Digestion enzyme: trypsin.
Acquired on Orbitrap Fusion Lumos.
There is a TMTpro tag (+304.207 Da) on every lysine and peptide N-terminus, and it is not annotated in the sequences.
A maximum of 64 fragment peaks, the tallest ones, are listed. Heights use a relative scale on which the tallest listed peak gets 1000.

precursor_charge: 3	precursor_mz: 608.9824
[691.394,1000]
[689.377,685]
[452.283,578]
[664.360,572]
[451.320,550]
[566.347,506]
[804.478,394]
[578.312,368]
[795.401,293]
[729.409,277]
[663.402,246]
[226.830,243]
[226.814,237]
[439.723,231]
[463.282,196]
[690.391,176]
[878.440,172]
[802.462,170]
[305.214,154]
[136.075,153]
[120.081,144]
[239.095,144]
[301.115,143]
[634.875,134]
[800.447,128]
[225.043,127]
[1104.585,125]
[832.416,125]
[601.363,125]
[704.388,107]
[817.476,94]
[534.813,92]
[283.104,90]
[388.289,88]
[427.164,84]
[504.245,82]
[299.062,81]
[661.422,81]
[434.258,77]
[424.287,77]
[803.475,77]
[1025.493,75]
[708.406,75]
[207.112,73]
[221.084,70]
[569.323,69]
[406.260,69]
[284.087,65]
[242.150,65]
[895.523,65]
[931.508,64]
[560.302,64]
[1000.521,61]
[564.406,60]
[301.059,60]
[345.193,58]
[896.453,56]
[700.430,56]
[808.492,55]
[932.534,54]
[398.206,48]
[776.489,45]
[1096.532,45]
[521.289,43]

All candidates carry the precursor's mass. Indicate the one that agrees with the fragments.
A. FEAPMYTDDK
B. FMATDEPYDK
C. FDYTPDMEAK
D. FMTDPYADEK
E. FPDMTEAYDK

Best fit: E

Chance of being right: 99%
Ion assignments: F immonium = 120.081; Y immonium = 136.075; tag ion = 305.214; a1 = 424.287; y1 = 451.320; b1 = 452.283; y2 = 566.347; b3 = 664.360; y3 = 729.409; b4 = 795.401; y4 = 800.447; b5-H2O = 878.440; b5 = 896.453; b6 = 1025.493; b7 = 1096.532